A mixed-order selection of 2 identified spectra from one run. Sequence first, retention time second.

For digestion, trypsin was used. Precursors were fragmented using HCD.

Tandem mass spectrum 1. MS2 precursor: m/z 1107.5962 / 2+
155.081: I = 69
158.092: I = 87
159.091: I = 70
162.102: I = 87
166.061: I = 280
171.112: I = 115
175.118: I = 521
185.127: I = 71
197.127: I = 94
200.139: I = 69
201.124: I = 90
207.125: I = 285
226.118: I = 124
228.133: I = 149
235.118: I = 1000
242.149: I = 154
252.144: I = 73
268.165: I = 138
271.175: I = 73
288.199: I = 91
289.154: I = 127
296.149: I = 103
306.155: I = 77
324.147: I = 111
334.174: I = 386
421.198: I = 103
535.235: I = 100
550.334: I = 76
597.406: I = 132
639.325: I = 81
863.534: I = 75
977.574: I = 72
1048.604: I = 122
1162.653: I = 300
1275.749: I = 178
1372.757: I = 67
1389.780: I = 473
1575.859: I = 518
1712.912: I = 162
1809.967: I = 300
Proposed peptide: GIYAPHWNINANSLLYVIR (99%)
Assigned peaks: 235.118 int. PH | 175.118 y1 | 1575.859 y13 | 1389.780 y12 | 334.174 b3 | 1162.653 y10 | 1809.967 y15 | 207.125 int. PH-28 | 1275.749 y11 | 1712.912 y14 | 228.133 int. NI | 1048.604 y9 | 171.112 b2 | 324.147 int. HW | 296.149 int. HW-28 | 421.198 int. PHW | 288.199 y2 | 201.124 int. SL | 158.092 y1-17 | 639.325 b6 | 306.155 int. APH | 550.334 y4 | 863.534 y7 | 271.175 y2-17 | 977.574 y8 | 159.091 W immonium | 200.139 int. NI-28 | 1372.757 y12-17
RT (min): 66.5

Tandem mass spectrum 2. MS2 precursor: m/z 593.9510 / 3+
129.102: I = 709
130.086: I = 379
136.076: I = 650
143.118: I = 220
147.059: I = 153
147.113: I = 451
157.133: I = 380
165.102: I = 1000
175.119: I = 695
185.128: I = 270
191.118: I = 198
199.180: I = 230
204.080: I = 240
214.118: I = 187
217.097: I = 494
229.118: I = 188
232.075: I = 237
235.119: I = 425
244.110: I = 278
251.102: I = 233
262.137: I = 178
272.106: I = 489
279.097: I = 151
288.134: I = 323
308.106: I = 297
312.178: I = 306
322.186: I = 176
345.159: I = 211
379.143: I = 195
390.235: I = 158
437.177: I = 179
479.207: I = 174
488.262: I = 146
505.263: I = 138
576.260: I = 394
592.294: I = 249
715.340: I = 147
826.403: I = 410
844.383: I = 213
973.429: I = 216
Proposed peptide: FC(cam)ALIDYAPHSN(deam)KDK (98%)
Assigned peaks: 129.102 y1-18 | 136.076 Y immonium | 147.113 y1 | 826.403 y7 | 130.086 y1-17 | 288.134 y5-17^2+ | 308.106 b2 | 592.294 y5 | 345.159 int. C(cam)AL | 379.143 b3 | 437.177 int. PHSN(deam) | 262.137 y2 | 390.235 y3 | 505.263 y4
RT (min): 32.3